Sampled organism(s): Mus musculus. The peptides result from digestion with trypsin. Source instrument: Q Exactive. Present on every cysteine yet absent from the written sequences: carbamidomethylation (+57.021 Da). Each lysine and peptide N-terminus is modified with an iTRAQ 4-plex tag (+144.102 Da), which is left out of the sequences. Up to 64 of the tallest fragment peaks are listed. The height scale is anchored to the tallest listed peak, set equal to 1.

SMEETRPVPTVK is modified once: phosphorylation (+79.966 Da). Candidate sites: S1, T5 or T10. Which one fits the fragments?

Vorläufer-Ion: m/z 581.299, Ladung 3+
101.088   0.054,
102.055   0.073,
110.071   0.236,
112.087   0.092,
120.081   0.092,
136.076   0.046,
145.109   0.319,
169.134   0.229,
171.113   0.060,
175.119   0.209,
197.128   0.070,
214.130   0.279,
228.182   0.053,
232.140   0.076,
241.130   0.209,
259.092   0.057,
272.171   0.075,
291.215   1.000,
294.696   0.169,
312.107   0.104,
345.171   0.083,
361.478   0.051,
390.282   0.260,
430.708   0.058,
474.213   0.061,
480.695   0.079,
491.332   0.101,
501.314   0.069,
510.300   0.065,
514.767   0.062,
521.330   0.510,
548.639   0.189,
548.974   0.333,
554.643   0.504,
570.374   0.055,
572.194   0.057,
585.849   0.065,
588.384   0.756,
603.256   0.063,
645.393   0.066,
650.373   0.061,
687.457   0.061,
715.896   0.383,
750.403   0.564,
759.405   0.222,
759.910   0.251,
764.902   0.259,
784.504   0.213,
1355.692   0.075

The observation of b1 at 312.107, y8++ at 521.330 and y11++ at 715.896 is consistent with S1 and inconsistent with T5. A modification at S1 accounts for y8++ at 521.330, y4 at 588.384 and y11++ at 715.896, whereas one at T10 does not. The modification lies on S1, hence S(+79.97)MEETRPVPTVK.

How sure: 99%
Fragment annotation:
y1: 291.215
y4: 588.384
y8++: 521.330
y11++: 715.896
parent-H3PO4+++ M+1: 548.974
intact tag: 145.109
y2: 390.282
internal PV-CO: 169.134
y6: 784.504
parent-H3PO4+++: 548.639
y4++: 294.696
b1: 312.107
y3: 491.332
R-NH3 immonium: 112.087
b2-H3PO4: 345.171
E immonium: 102.055
internal PV: 197.128
y9++: 585.849
b4-H3PO4: 603.256
b3-H3PO4: 474.213
y5: 687.457
y10++: 650.373
b6-H3PO4++: 430.708
internal EE: 259.092
b3: 572.194
y4-H2O: 570.374